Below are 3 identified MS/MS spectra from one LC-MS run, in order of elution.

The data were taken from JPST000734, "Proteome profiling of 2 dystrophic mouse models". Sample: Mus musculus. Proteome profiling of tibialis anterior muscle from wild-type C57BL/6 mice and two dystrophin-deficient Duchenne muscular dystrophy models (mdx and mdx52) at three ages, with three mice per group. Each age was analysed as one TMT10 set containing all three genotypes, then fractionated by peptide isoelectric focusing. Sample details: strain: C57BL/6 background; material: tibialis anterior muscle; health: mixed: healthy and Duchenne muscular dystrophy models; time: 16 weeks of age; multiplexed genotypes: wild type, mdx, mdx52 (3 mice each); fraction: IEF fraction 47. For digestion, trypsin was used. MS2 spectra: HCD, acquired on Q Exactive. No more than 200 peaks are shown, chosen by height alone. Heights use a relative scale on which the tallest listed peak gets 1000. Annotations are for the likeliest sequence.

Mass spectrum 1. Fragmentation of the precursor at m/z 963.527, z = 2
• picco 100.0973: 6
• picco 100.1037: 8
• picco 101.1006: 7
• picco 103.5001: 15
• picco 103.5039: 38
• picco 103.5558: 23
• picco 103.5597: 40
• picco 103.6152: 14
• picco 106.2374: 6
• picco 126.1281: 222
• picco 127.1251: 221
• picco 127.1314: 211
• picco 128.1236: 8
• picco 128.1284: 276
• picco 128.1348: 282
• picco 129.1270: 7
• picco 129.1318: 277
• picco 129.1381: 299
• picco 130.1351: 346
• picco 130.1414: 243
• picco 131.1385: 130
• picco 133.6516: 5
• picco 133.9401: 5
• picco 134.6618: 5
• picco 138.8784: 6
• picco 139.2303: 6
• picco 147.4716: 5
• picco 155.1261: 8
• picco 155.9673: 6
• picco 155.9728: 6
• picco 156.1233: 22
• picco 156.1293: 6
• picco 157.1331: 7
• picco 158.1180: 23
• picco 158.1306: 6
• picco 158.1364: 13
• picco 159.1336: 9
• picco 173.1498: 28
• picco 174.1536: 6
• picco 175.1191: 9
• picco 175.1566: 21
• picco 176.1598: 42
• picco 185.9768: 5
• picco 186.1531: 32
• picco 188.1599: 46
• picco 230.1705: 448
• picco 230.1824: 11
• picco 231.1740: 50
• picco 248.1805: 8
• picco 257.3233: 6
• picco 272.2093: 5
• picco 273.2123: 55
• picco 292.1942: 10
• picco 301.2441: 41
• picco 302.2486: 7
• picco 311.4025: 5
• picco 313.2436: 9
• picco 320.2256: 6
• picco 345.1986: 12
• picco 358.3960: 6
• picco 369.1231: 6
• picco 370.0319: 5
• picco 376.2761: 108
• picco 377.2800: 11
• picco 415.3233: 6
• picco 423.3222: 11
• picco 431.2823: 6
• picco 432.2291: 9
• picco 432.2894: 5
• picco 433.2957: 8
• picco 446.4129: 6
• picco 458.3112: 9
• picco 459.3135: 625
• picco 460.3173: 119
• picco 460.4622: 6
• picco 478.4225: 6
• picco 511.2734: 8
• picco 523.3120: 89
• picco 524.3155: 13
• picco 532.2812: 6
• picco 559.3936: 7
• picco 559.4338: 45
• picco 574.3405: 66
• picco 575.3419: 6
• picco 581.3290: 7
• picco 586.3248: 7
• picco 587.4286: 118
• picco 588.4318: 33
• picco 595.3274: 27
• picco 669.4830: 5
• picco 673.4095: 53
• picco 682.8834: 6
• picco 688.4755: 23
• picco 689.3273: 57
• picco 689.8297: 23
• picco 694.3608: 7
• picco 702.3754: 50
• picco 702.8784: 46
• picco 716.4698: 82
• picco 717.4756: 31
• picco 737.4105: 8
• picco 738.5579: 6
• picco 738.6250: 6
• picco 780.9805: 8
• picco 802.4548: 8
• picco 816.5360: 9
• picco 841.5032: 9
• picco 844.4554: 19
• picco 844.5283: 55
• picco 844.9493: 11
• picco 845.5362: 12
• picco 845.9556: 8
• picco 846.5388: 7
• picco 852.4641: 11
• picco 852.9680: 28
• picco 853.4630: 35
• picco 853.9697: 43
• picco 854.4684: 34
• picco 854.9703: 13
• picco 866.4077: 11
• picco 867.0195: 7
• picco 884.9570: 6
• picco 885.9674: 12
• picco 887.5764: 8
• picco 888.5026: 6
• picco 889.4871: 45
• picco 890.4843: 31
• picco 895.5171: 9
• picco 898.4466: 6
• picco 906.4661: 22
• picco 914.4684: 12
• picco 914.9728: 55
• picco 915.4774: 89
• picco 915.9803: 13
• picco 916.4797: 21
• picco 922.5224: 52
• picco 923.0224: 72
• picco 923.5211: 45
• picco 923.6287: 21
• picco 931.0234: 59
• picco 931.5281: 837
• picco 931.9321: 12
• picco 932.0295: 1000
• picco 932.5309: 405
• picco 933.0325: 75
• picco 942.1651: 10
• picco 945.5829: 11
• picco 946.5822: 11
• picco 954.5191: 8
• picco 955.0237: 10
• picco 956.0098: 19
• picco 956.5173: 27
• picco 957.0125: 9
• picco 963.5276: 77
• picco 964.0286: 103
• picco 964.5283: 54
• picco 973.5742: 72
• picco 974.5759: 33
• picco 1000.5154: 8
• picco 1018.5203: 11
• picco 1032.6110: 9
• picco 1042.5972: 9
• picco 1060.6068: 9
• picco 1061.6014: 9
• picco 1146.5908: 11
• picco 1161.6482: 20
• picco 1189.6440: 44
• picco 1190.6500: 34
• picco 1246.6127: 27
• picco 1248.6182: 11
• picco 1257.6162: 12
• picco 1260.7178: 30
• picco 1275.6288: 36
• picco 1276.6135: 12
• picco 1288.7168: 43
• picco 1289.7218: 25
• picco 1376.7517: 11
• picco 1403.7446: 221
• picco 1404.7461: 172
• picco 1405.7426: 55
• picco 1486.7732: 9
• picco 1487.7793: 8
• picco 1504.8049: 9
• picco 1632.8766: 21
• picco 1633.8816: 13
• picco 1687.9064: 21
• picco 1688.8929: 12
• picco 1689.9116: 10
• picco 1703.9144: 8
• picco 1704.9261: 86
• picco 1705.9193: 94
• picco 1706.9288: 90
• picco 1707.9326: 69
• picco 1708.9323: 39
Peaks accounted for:
mz,ion
376.28,y(1)
523.31,y(2)
737.41,y(4)
587.43,b(1)
716.47,b(2)
844.53,b(3)
973.57,b(4)
1060.61,b(5)
1189.64,b(6)
595.33,b(6)++
1288.72,b(7)
1403.74,b(8)
702.38,b(8)++
459.31,y(2)-CH4SO
574.34,y(3)-CH4SO
673.41,y(4)-CH4SO
802.45,y(5)-CH4SO
889.49,y(6)-CH4SO
1018.52,y(7)-CH4SO
1146.59,y(8)-CH4SO
1275.63,y(9)-CH4SO
1042.60,b(5)-H2O
586.32,b(6)-H2O++
1486.77,b(9)-CH4SO
559.43,a(1)
688.48,a(2)
816.54,a(3)
945.58,a(4)
1032.61,a(5)
1161.65,a(6)
1260.72,a(7)
931.53,precursor-CH4SO++
954.52,precursor-H2O++
963.53,precursor++
230.17,intact tag
126.13,reporter ion
127.13,reporter ion
127.13,reporter ion
128.12,reporter ion
128.13,reporter ion
128.13,reporter ion
129.13,reporter ion
129.13,reporter ion
129.14,reporter ion
130.14,reporter ion
130.14,reporter ion
131.14,reporter ion
231.17,intact tag M+1
377.28,y(1) M+1
460.32,y(2)-CH4SO M+1
524.32,y(2) M+1
575.34,y(3)-CH4SO M+1
588.43,b(1) M+1
702.88,b(8)++ M+1
717.48,b(2) M+1
845.54,b(3) M+1
846.54,b(3) M+2
890.48,y(6)-CH4SO M+1
932.03,precursor-CH4SO++ M+1
932.53,precursor-CH4SO++ M+2
933.03,precursor-CH4SO++ M+3
946.58,a(4) M+1
955.02,precursor-H2O++ M+1
964.03,precursor++ M+1
964.53,precursor++ M+2
974.58,b(4) M+1
1061.60,b(5) M+1
1190.65,b(6) M+1
1289.72,b(7) M+1
1404.75,b(8) M+1
1405.74,b(8) M+2
1487.78,b(9)-CH4SO M+1
Match: (tmt)-K(tmt)EQESEVDM(ox)K(tmt) - 99%
Formula: C73[13C]12H143N16[15N]3O28S | Source protein: NADH dehydrogenase [ubiquinone] iron-sulfur protein 8, mitochondrial (Ndufs8, Q8K3J1)

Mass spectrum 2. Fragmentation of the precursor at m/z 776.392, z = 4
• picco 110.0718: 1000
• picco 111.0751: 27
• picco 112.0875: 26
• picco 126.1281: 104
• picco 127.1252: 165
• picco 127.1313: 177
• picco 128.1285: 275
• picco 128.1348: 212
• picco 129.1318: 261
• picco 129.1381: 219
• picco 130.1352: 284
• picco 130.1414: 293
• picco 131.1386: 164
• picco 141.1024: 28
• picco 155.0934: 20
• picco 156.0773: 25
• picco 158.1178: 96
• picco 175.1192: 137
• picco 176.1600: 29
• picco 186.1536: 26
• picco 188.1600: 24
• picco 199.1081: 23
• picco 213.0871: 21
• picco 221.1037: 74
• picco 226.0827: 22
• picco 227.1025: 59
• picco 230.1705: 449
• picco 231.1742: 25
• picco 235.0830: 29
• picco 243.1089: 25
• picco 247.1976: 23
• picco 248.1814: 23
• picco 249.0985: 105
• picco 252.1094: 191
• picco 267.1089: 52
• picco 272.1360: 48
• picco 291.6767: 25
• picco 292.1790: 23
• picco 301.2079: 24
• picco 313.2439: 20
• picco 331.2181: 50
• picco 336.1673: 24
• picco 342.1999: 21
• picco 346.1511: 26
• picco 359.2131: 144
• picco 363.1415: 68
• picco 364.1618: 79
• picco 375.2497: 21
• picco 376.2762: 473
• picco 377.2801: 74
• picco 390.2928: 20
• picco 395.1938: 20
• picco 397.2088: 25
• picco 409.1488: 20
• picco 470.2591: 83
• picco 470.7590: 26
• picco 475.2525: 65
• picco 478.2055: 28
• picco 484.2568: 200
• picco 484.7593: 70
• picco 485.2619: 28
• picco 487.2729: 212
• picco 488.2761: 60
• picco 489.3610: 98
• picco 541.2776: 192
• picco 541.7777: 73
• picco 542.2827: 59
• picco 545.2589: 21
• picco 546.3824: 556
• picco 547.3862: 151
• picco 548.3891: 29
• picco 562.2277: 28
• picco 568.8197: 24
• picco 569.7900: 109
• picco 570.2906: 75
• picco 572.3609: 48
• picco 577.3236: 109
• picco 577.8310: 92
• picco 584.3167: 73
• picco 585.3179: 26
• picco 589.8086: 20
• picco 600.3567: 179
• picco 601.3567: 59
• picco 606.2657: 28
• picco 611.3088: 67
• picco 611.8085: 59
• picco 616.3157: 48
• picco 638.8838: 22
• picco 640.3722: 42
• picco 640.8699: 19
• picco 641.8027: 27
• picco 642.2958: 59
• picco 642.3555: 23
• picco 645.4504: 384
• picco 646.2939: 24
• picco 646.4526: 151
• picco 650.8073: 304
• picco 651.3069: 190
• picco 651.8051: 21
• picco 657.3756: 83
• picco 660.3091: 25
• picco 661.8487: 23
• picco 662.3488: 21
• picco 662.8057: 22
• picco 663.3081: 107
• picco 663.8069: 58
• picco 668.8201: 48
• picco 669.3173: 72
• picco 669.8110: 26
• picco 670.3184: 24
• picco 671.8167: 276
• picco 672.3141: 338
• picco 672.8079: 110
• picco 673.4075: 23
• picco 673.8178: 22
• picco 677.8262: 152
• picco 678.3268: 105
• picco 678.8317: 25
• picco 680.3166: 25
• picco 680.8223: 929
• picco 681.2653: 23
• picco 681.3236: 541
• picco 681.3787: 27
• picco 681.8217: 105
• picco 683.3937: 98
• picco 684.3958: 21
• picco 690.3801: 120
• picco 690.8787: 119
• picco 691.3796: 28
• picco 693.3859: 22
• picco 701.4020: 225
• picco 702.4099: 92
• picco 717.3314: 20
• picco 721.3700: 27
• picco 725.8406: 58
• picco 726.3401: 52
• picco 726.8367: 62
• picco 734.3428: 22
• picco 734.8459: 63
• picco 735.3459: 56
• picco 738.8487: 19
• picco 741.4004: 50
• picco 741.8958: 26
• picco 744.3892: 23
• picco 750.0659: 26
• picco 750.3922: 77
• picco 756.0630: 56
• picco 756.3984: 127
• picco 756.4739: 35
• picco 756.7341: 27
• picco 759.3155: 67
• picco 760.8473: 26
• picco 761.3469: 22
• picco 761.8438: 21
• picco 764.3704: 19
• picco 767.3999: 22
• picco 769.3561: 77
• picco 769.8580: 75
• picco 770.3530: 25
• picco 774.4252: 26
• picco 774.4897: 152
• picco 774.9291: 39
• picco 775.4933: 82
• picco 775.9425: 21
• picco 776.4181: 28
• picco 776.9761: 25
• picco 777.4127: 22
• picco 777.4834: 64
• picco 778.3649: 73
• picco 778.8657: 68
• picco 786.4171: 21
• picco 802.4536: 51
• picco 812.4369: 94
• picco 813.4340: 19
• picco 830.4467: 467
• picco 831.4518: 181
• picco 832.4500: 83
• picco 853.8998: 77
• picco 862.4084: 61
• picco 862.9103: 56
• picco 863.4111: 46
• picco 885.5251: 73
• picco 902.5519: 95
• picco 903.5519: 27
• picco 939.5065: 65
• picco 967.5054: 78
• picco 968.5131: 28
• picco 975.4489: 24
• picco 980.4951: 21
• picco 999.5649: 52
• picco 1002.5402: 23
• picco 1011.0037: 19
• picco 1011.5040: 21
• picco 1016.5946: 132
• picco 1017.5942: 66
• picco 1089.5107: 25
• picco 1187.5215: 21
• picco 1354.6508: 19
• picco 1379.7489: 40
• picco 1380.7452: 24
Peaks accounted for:
mz,ion
376.28,y(1)
489.36,y(2)
546.38,y(3)
645.45,y(4)
774.49,y(5)
902.55,y(6)
1016.59,y(7)
1379.75,y(10)
690.38,y(10)++
774.43,y(12)++
359.21,b(1)
487.27,b(2)
600.36,b(3)
701.40,b(4)
830.45,b(5)
967.51,b(6)
484.26,b(6)++
541.28,b(7)++
569.79,b(8)++
1354.65,b(10)
677.83,b(10)++
734.85,b(11)++
778.36,b(12)++
862.41,b(14)++
975.45,b(16)++
734.34,b(18)+++
885.53,y(6)-NH3
999.56,y(7)-NH3
568.82,y(8)-NH3++
681.38,y(10)-H2O++
683.39,b(4)-H2O
812.44,b(5)-H2O
475.25,b(6)-H2O++
611.31,b(9)-H2O++
668.82,b(10)-H2O++
669.32,b(10)-NH3++
725.84,b(11)-H2O++
769.36,b(12)-H2O++
853.90,b(14)-NH3++
331.22,a(1)
572.36,a(3)
673.41,a(4)
802.45,a(5)
939.51,a(6)
199.11,internal PE-CO
227.10,internal PE
243.11,internal NQ
249.10,internal EH-H2O
252.11,internal HN
267.11,internal EH
346.15,internal PEH-H2O
364.16,internal PEH
395.19,internal PAPE
478.21,internal PEHN
606.27,internal PEHNQ
646.29,internal PAPEHN
110.07,immonium H
230.17,intact tag
126.13,reporter ion
127.13,reporter ion
127.13,reporter ion
128.13,reporter ion
128.13,reporter ion
129.13,reporter ion
129.14,reporter ion
130.14,reporter ion
130.14,reporter ion
131.14,reporter ion
111.08,immonium H M+1
231.17,intact tag M+1
377.28,y(1) M+1
484.76,b(6)++ M+1
485.26,b(6)++ M+2
488.28,b(2) M+1
541.78,b(7)++ M+1
542.28,b(7)++ M+2
547.39,y(3) M+1
548.39,y(3) M+2
570.29,b(8)++ M+1
601.36,b(3) M+1
611.81,b(9)-H2O++ M+1
646.45,y(4) M+1
678.33,b(10)++ M+1
678.83,b(10)++ M+2
684.40,b(4)-H2O M+1
690.88,y(10)++ M+1
691.38,y(10)++ M+2
702.41,b(4) M+1
726.34,b(11)-H2O++ M+1
726.84,b(11)-H2O++ M+2
735.35,b(11)++ M+1
769.86,b(12)-H2O++ M+1
770.35,b(12)-H2O++ M+2
774.93,y(12)++ M+1
775.49,y(5) M+1
778.87,b(12)++ M+1
813.43,b(5)-H2O M+1
831.45,b(5) M+1
832.45,b(5) M+2
862.91,b(14)++ M+1
863.41,b(14)++ M+2
903.55,y(6) M+1
968.51,b(6) M+1
1017.59,y(7) M+1
1380.75,y(10) M+1
Match: (tmt)-EQLTEHNGTDNSPAPEHNQEVGLK(tmt) - 99%
Formula: C125[13C]8H210N36[15N]2O47 | Source protein: G kinase-anchoring protein 1 (Gkap1, Q9JMB0)

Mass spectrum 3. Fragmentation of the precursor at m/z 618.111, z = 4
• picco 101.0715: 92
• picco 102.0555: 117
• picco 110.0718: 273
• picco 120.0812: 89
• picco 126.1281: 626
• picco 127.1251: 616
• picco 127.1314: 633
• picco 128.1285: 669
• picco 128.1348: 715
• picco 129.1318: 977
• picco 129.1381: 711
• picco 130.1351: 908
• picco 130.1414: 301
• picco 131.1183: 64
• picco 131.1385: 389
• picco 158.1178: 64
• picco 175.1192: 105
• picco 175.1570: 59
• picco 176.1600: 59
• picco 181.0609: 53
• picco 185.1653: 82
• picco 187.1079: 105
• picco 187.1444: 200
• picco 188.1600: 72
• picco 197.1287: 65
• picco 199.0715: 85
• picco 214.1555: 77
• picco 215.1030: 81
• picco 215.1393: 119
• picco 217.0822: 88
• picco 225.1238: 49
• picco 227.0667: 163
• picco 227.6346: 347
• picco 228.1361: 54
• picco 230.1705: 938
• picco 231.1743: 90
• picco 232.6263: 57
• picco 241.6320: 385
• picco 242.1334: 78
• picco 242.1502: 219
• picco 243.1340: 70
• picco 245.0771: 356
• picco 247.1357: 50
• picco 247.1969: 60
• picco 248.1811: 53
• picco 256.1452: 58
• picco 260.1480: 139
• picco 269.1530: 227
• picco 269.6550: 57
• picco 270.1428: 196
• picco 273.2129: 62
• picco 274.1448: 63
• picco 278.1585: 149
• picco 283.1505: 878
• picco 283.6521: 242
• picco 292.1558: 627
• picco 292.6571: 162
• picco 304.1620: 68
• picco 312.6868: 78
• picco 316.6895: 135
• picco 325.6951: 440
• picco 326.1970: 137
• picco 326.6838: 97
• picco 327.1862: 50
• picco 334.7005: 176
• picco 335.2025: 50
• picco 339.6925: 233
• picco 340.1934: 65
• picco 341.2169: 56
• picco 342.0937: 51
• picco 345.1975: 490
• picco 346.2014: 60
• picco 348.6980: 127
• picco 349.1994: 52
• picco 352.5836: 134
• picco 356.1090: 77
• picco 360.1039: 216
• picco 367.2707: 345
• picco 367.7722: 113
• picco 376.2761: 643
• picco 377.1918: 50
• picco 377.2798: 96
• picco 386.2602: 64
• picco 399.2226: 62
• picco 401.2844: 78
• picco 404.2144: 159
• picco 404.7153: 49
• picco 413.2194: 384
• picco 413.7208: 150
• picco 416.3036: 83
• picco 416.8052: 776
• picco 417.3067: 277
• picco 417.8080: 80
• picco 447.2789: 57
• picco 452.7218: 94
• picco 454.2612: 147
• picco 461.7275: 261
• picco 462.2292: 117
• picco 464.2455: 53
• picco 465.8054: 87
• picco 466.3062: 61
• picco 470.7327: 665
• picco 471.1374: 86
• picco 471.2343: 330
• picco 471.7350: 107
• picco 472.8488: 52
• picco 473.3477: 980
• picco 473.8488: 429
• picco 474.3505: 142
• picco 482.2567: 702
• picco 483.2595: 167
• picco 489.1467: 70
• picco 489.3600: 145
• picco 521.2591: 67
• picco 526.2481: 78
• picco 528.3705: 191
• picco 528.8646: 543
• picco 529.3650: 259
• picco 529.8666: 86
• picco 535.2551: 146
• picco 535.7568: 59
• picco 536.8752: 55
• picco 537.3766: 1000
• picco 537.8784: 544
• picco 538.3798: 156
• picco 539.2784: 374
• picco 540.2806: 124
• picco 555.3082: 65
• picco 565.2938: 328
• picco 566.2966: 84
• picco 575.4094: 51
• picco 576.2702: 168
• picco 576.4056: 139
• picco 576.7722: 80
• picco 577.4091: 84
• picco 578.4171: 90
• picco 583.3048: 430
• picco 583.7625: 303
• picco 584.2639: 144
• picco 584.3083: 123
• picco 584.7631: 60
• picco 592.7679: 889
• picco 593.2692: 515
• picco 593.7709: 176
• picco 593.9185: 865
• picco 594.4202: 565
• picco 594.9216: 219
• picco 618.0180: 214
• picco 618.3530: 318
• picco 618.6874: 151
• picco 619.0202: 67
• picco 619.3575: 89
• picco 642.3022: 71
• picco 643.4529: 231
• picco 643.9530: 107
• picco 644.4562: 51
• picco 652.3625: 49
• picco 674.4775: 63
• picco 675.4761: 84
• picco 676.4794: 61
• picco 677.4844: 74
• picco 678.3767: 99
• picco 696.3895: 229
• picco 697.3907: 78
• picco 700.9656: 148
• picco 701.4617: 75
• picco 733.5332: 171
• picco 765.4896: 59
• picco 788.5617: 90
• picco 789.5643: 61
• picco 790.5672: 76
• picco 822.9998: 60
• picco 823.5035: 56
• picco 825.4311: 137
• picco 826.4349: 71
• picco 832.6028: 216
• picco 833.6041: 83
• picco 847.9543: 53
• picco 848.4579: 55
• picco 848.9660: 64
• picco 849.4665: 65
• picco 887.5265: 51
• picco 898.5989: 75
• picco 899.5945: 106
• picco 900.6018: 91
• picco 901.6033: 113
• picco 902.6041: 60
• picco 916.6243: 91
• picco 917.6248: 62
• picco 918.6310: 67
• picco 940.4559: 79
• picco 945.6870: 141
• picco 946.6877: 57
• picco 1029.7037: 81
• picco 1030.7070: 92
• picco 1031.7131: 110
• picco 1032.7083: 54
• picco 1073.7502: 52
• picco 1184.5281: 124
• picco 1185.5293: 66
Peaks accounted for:
mz,ion
376.28,y(1)
733.53,y(2)
367.27,y(2)++
832.60,y(3)
416.81,y(3)++
945.69,y(4)
473.35,y(4)++
1073.75,y(5)
537.38,y(5)++
593.92,y(6)++
643.45,y(7)++
700.97,y(8)++
765.49,y(9)++
823.00,y(10)++
887.53,y(11)++
345.20,b(1)
482.26,b(2)
241.63,b(2)++
583.30,b(3)
292.16,b(3)++
696.39,b(4)
348.70,b(4)++
825.43,b(5)
413.22,b(5)++
940.46,b(6)
470.73,b(6)++
535.26,b(7)++
1184.53,b(8)
592.77,b(8)++
642.30,b(9)++
528.86,y(5)-NH3++
464.25,b(2)-H2O
232.63,b(2)-H2O++
565.29,b(3)-H2O
283.15,b(3)-H2O++
678.38,b(4)-H2O
339.69,b(4)-H2O++
404.21,b(5)-H2O++
461.73,b(6)-H2O++
526.25,b(7)-H2O++
583.76,b(8)-H2O++
454.26,a(2)
555.31,a(3)
187.11,internal DV-CO
187.14,internal TL-CO
197.13,internal TL-H2O
214.16,internal IQ-CO
215.10,internal DV
215.14,internal TL
217.08,internal ED-CO
225.12,internal LE-H2O
227.07,internal ED-H2O
242.15,internal IQ
243.13,internal LE
245.08,internal ED
341.22,internal VIQ
342.09,internal DED-H2O
360.10,internal DED
489.15,internal EDED
101.07,immonium Q
102.06,immonium E
110.07,immonium H
230.17,intact tag
126.13,reporter ion
127.13,reporter ion
127.13,reporter ion
128.13,reporter ion
128.13,reporter ion
129.13,reporter ion
129.14,reporter ion
130.14,reporter ion
130.14,reporter ion
131.14,reporter ion
231.17,intact tag M+1
242.13,b(2)++ M+1
283.65,b(3)-H2O++ M+1
292.66,b(3)++ M+1
340.19,b(4)-H2O++ M+1
346.20,b(1) M+1
349.20,b(4)++ M+1
367.77,y(2)++ M+1
377.28,y(1) M+1
404.72,b(5)-H2O++ M+1
413.72,b(5)++ M+1
417.31,y(3)++ M+1
417.81,y(3)++ M+2
462.23,b(6)-H2O++ M+1
471.23,b(6)++ M+1
471.74,b(6)++ M+2
473.85,y(4)++ M+1
474.35,y(4)++ M+2
483.26,b(2) M+1
529.37,y(5)-NH3++ M+1
529.87,y(5)-NH3++ M+2
535.76,b(7)++ M+1
537.88,y(5)++ M+1
538.38,y(5)++ M+2
566.30,b(3)-H2O M+1
584.26,b(8)-H2O++ M+1
584.31,b(3) M+1
584.76,b(8)-H2O++ M+2
593.27,b(8)++ M+1
593.77,b(8)++ M+2
594.42,y(6)++ M+1
594.92,y(6)++ M+2
643.95,y(7)++ M+1
644.46,y(7)++ M+2
697.39,b(4) M+1
701.46,y(8)++ M+1
823.50,y(10)++ M+1
826.43,b(5) M+1
833.60,y(3) M+1
946.69,y(4) M+1
1185.53,b(8) M+1
Match: (tmt)-DHTLEDEDVIQIVK(tmt)K(tmt) - 99%
Formula: C101[13C]12H188N23[15N]3O34 | Source protein: Developmentally-regulated GTP-binding protein 1 (Drg1, P32233)